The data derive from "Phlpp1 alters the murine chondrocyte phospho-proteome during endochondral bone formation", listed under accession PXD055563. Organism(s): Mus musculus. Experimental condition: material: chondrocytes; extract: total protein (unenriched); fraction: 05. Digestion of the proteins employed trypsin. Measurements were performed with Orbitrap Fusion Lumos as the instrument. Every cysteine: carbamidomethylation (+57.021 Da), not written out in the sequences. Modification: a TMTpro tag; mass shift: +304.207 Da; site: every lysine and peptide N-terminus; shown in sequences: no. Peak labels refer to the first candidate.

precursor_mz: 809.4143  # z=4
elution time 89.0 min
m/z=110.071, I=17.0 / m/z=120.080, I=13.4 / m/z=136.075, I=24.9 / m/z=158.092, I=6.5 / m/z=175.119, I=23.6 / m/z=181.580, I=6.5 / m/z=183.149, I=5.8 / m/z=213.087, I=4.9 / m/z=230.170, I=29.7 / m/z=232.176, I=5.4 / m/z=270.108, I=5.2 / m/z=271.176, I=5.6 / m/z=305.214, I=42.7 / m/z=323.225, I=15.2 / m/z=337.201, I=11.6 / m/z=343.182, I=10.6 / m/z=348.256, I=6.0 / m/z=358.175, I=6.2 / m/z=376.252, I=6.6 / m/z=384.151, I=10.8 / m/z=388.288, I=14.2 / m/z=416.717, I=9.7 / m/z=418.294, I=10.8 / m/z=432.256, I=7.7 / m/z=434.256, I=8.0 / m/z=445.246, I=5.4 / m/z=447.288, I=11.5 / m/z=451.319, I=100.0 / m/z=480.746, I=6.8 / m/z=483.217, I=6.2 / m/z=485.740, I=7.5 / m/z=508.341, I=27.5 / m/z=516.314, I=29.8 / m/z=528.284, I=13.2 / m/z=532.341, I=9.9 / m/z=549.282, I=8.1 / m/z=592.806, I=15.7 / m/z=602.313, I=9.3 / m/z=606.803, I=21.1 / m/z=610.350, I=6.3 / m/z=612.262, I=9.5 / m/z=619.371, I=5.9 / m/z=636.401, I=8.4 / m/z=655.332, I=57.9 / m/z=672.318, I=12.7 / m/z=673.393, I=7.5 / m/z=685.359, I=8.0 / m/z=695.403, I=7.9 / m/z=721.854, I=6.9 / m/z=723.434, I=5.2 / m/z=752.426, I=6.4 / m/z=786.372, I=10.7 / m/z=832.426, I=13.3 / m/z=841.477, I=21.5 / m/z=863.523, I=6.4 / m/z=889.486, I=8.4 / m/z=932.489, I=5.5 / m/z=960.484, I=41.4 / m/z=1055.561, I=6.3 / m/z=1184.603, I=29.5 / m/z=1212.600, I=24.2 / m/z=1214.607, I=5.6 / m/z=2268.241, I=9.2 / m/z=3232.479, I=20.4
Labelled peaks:
| m/z | ion |
|---|---|
| 451.319 | y1 |
| 508.341 | y2 |
| 636.401 | y3 |
| 863.523 | y5 |
| 434.256 | b1 |
| 685.359 | b3 |
| 343.182 | b3 2+ |
| 832.426 | b4 |
| 416.717 | b4 2+ |
| 960.484 | b5 |
| 480.746 | b5 2+ |
| 672.318 | b9 2+ |
| 721.854 | b10 2+ |
| 786.372 | b11 2+ |
| 619.371 | y3-NH3 |
| 932.489 | a5 |
| 270.108 | internal PGD |
| 384.151 | internal PGDN |
| 483.217 | internal PGDNV |
| 612.262 | internal PGDNVE |
| 110.071 | imm(H) |
| 120.080 | imm(F) |
| 305.214 | tag ion |
Suggested sequence: EHNFQPGDNVEVCEGELINLQGK
Estimated probability: 99%
Alternative assignments: none in contention
Mods: only the fixed ones | Formula: C127[13C]14H222N34[15N]4O46S | Precursor error: +0.3 ppm | Cleavages seen: 11 of 22 | From protein: Transcription elongation factor SPT5 (Supt5h, O55201) | Location: 415-437